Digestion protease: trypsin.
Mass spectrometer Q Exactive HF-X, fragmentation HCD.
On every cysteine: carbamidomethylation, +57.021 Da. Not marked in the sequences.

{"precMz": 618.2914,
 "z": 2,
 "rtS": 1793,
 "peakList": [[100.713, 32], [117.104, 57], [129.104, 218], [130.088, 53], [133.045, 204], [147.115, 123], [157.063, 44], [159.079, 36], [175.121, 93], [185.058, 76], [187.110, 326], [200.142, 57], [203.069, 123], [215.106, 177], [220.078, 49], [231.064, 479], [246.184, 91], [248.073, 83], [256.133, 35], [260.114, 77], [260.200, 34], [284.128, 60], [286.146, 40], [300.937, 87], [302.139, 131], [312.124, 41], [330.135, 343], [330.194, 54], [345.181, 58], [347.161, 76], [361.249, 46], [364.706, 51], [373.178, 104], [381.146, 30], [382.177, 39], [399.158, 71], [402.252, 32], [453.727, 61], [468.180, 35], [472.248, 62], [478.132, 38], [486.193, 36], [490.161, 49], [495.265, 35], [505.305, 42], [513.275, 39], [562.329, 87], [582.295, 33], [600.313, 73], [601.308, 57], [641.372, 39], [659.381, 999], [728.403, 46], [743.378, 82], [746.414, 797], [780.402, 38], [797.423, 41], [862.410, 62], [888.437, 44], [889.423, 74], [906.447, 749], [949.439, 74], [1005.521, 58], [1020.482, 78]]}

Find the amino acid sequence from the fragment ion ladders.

Precursor: m/z 618.2914; charge: 2+; neutral mass: 1234.568 Da.

y series (read from the C-terminus; start 19.018, water plus a proton):
y1 147.115: +128.097 = K
y2 260.200: +113.085 = L/I
y3 361.249: +101.049 = T
y5 505.305: +144.056 = a gap consistent with G + S
y6 562.329: +57.024 = G
y7 659.381: +97.052 = P
y8 746.414: +87.033 = S
y9 906.447: +160.033 = C(+57.02)
y10 1005.521: +99.074 = V
MH+ exceeds the last y ion by 230.05, corresponding to possibly D + D

b series (read from the N-terminus; start 1.007, a proton):
b2 231.064: +230.057 = possibly D + D
b3 330.135: +99.071 = V

The steps fix {230.057}VCSPG{144.056}TLK, where a mass stands for residues that they leave open. Any L could be I.

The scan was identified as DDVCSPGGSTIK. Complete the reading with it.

DD accounts for the 230.057 gap (calc. 230.054).
GS accounts for the 144.056 gap (calc. 144.053).
Peptide mass: 1234.550 Da (calculated).

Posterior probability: 0.99
Peak assignments: y1-H2O 129.10, y1-NH3 130.09, Imm-C(cam) 133.05, y1 147.12, internal-DV-CO 187.11, a2 203.07, internal-DV 215.11, internal-CS-CO 220.08, b2 231.06, internal-CS 248.07, y2 260.20, a3 302.14, b3-H2O 312.12, b3 330.14, y7(2+) 330.19, y3 361.25, y8-H2O(2+) 364.71, y9(2+) 453.73, y5 505.31, internal-PGGSTI 513.28, y6 562.33, y7-H2O 641.37, y7 659.38, y8-H2O 728.40, y8 746.41, y9-H2O 888.44, y9-NH3 889.42, y9 906.45, y10 1005.52